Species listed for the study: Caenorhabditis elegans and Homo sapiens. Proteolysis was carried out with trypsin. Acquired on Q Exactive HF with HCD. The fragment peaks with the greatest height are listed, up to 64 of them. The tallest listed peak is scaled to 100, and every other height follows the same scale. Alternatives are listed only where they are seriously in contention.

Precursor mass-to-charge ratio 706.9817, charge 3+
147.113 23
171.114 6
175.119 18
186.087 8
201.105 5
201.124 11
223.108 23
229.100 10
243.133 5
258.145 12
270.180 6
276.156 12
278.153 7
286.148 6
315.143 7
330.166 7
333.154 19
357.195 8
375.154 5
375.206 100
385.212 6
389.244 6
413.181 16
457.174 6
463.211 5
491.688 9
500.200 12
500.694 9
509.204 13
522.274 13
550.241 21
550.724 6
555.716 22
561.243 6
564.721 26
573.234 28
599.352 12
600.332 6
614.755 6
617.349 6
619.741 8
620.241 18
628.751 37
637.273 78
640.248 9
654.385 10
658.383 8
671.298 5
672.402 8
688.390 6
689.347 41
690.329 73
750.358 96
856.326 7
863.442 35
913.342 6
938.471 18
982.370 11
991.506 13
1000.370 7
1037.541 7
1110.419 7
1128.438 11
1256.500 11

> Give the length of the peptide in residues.
Length: 18 residues.

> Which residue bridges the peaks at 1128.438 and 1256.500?
Gap: 128.062 | Match: glutamine (Q) | Residue mass: 128.059

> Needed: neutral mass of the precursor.
The value is 2117.923 Da, the product of (m/z − 1.00728) and 3.

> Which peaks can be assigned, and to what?
175.119: y1
201.124: internal-LS
223.108: a2
286.148: y2-NH3
457.174: b8^2+
463.211: y3
491.688: b9-H2O^2+
500.694: b9^2+
550.241: y4
555.716: b10-H2O^2+
564.721: b10^2+
619.741: b11-H2O^2+
620.241: y5-NH3
628.751: b11^2+
637.273: y5
640.248: b5
750.358: y6
856.326: b7
863.442: y7
913.342: b8
982.370: b9-H2O
991.506: y8
1000.370: b9
1110.419: b10-H2O
1128.438: b10
1256.500: b11

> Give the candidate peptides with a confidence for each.
SYDHHTDGSQQILSSC[Carbamidomethyl]QR (prob. 99%)

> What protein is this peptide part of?
ERGIC-53-like protein (ile-1, G5EDE8, Caenorhabditis elegans), residues 158 to 175.

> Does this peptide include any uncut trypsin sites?
None were missed.